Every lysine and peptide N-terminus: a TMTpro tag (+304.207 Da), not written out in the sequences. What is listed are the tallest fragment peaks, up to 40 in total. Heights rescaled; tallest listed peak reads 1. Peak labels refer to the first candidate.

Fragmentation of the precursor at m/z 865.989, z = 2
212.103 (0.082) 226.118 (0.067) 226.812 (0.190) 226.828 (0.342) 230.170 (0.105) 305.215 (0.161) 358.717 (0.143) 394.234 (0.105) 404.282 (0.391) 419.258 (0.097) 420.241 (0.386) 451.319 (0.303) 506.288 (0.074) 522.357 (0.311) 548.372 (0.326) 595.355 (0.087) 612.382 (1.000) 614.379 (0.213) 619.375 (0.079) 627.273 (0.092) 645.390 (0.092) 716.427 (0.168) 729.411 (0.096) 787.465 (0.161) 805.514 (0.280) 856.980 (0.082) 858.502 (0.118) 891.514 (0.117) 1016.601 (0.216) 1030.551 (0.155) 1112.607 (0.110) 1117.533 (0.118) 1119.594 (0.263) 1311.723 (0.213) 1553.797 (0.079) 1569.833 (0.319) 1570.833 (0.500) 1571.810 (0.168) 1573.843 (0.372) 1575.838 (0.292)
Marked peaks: y5 (612.382) | y10 (1112.607) | b1 +N (419.258) | b2 +S (506.288) | b3 +I (619.375) | b8 (1119.594) | y5-NH3 (595.355) | prec-H2O++ (856.980) | whole tag (305.215)
ID: NSIGQLSN[+0.9840]PVQIR (55%)
Observed mass: 1729.963 Da

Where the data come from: The digestion used trypsin. Spectrometer: Orbitrap Fusion Lumos.